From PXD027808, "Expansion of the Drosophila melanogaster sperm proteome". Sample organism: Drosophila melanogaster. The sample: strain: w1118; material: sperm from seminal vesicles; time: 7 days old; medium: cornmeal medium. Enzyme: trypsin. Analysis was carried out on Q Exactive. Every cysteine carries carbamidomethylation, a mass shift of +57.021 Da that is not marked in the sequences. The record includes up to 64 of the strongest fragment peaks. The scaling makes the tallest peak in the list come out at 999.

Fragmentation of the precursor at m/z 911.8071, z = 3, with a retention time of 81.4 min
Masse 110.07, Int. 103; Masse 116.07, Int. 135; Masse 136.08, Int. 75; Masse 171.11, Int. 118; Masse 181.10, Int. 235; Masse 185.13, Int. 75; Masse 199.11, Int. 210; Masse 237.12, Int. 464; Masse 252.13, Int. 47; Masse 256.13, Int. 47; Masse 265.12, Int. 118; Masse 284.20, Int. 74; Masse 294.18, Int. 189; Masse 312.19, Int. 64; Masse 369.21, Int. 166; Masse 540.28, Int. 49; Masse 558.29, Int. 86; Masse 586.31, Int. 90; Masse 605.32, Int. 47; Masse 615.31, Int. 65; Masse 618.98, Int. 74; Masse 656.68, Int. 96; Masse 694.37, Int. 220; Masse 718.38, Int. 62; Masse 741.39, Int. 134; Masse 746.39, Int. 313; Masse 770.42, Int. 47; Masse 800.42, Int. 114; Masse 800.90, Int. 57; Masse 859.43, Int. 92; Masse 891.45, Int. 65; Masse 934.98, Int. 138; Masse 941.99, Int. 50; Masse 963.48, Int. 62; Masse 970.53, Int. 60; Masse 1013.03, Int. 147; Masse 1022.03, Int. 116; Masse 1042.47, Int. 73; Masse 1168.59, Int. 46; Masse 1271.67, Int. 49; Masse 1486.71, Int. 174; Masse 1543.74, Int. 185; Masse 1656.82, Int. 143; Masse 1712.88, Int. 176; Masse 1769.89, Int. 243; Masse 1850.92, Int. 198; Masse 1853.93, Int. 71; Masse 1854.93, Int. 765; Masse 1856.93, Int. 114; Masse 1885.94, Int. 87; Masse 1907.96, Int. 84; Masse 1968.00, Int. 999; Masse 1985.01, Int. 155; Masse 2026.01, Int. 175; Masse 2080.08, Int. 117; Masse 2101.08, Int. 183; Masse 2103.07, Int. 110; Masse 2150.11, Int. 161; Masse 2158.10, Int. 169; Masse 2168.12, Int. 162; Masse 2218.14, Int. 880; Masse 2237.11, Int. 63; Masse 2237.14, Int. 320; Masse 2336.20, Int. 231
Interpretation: TYPTLGPPLPQCHPPVPEHILSSVP
Confidence in the match: possible
Fragment assignments: 110.07 -> imm H; 116.07 -> y(1); 136.08 -> imm Y; 237.12 -> a(2); 265.12 -> b(2); 558.29 -> b(5)-H2O; 615.31 -> b(6)-H2O; 1656.82 -> b(15); 2101.08 -> y(19); 2158.10 -> y(20)